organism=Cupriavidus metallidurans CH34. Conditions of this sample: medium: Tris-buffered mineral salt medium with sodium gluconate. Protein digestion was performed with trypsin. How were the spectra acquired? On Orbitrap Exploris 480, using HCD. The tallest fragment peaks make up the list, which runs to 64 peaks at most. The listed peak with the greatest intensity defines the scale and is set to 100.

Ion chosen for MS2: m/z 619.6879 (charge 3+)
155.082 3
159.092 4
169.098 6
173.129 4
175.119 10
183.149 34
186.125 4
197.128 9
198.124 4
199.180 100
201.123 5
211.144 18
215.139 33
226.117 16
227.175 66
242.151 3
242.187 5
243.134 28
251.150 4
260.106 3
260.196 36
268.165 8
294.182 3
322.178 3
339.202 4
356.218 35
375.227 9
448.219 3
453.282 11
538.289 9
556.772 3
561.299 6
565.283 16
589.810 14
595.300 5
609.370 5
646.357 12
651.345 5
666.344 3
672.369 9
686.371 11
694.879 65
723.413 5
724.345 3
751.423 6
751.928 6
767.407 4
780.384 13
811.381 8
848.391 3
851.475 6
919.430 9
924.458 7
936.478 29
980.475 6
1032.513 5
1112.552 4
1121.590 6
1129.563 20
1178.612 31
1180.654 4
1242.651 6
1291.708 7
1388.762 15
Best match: LLEIPLGK(cam)GVNQYDLK - 75%
Identified fragments:
155.082 3 n/a
159.092 4 n/a
169.098 6 n/a
173.129 4 n/a
175.119 10 n/a
183.149 34 int IP-CO
186.125 4 n/a
197.128 9 n/a
198.124 4 n/a
199.180 100 a2
201.123 5 n/a
211.144 18 int IP
215.139 33 int LE-CO
226.117 16 n/a
227.175 66 b2
242.151 3 n/a
242.187 5 y2-H2O
243.134 28 int LE
251.150 4 n/a
260.106 3 n/a
260.196 36 y2
268.165 8 int PLG
294.182 3 n/a
322.178 3 n/a
339.202 4 n/a
356.218 35 b3
375.227 9 y3
448.219 3 n/a
453.282 11 int PLGK(cam)
538.289 9 y4
556.772 3 n/a
561.299 6 y9++
565.283 16 n/a
589.810 14 y10++
595.300 5 n/a
609.370 5 int PLGK(cam)GV
646.357 12 y11++
651.345 5 n/a
666.344 3 y5
672.369 9 n/a
686.371 11 y12-NH3++
694.879 65 y12++
723.413 5 n/a
724.345 3 n/a
751.423 6 y13++
751.928 6 y13++ 13C
767.407 4 n/a
780.384 13 y6
811.381 8 n/a
848.391 3 n/a
851.475 6 n/a
919.430 9 n/a
924.458 7 n/a
936.478 29 y8
980.475 6 n/a
1032.513 5 n/a
1112.552 4 n/a
1121.590 6 y9
1129.563 20 n/a
1178.612 31 y10
1180.654 4 n/a
1242.651 6 n/a
1291.708 7 y11
1388.762 15 y12